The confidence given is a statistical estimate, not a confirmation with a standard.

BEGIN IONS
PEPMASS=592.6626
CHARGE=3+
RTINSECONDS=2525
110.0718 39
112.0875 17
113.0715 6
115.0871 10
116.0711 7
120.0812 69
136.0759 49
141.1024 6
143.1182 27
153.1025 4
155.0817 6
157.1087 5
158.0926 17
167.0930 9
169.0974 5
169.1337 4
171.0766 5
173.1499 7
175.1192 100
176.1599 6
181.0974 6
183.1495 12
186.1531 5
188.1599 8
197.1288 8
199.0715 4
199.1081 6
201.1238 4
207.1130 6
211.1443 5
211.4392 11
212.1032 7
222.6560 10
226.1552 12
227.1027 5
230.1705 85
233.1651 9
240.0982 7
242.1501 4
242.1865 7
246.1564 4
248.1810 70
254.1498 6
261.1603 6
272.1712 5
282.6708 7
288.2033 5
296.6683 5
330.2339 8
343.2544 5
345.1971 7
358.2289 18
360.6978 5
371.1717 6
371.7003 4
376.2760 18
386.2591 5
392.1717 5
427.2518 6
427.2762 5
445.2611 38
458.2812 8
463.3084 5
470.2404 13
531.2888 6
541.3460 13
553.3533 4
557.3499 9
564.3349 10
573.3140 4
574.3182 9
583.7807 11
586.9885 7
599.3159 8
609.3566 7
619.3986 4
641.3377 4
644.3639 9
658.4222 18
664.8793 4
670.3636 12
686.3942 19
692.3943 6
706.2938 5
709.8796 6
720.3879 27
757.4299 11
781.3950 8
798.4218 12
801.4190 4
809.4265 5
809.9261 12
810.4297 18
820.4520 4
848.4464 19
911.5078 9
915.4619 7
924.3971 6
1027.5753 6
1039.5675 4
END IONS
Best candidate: [TMT6plex]-QSFQQLQNELRR
Confidence: very strong, 99%
Calculated mass: 1774.9641 Da | Bond coverage: 6 of 11
Fragment ions: 175.1192 = y1; 222.6560 = y3^2; 709.8796 = y11^2; 358.2289 = b1; 445.2611 = b2; 720.3879 = b4; 848.4464 = b5; 157.1087 = y1-18; 158.0926 = y1-17; 427.2762 = y3-17; 670.3636 = y5-17; 798.4218 = y6-17; 911.5078 = y7-17; 1039.5675 = y8-17; 427.2518 = b2-18; 574.3182 = b3-18; 330.2339 = a1; 564.3349 = a3; 692.3943 = a4; 820.4520 = a5; 586.9885 = precursor-17^3; 112.0875 = immonium R-17; 120.0812 = immonium F; 230.1705 = intact tag

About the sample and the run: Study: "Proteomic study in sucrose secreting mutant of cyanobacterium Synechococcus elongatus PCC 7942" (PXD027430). organism=Synechococcus elongatus PCC 7942 = FACHB-805. Experimental condition: strain: PCC 7942. Proteolysis: trypsin. Instrument | Q Exactive HF.